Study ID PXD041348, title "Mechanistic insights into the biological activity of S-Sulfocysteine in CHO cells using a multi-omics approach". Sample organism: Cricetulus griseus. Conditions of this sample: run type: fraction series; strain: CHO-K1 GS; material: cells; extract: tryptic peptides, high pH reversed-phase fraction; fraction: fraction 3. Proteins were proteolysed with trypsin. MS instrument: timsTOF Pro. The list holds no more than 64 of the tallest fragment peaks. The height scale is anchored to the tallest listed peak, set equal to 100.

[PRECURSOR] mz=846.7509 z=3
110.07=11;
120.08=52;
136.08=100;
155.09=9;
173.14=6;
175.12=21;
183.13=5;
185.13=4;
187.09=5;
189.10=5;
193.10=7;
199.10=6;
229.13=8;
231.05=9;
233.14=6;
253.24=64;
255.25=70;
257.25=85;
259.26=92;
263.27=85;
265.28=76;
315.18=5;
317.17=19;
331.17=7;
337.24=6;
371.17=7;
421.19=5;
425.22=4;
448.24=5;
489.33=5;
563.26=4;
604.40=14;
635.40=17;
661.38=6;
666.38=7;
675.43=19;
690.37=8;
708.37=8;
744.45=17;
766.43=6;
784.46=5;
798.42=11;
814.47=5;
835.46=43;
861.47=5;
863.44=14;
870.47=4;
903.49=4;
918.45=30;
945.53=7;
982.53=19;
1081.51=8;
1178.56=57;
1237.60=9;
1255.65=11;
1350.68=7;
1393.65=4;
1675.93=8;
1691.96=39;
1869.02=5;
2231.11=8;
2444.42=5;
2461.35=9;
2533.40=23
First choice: (+304.21)-LSVAC(+57.02)FYGGTPYGGQIDC(+57.02)IR
Match probability: 99%
Formula: C106[13C]7H173N27[15N]2O33S2 | Theoretical neutral mass: 2537.2368 Da | Cleavages seen: 10 of 19 | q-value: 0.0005 | Observed mass: 2537.231 Da
Ions assigned: immonium F at 120.08 | immonium Y at 136.08 | y1 at 175.12 | y4 at 563.26 | b3 at 604.40 | b4 at 675.43 | b5 at 835.46 | y8 at 918.45 | b6 at 982.53 | y9 at 1081.51 | y10 at 1178.56 | y13 at 1393.65